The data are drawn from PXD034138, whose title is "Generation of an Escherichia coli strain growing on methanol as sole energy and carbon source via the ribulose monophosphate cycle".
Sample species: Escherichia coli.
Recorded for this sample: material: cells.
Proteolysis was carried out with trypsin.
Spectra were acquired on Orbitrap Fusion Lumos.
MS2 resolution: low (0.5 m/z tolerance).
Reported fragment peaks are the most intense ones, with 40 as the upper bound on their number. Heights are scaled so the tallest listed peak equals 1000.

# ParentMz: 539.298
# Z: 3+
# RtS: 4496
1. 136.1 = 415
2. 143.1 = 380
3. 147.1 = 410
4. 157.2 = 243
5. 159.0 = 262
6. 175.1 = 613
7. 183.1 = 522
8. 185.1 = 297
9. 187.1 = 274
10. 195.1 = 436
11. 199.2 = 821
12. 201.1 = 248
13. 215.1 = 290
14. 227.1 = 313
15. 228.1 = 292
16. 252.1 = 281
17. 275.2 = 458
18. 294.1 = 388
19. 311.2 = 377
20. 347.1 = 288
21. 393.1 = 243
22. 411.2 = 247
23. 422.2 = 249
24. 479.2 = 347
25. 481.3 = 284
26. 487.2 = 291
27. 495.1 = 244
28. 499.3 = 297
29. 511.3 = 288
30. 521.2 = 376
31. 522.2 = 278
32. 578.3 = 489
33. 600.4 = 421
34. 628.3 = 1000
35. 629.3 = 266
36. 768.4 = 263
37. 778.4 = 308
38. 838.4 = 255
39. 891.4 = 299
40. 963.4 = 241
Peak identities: b5 (628.3) | y1 (147.1) | y2 (294.1) | y4 (521.2) | y6 (778.4) | y7 (891.4) | b4 (499.3) | b4-18 (481.3) | b5 M+1 (629.3) | b7 (838.4) | y3 (422.2) | b7-17(2+) or b7-18(2+) (411.2) | y8(2+) (495.1)
Suggested sequence: (carb)-RPTTEPLKEVQFK (confidence 0.60); or other (confidence 0.40)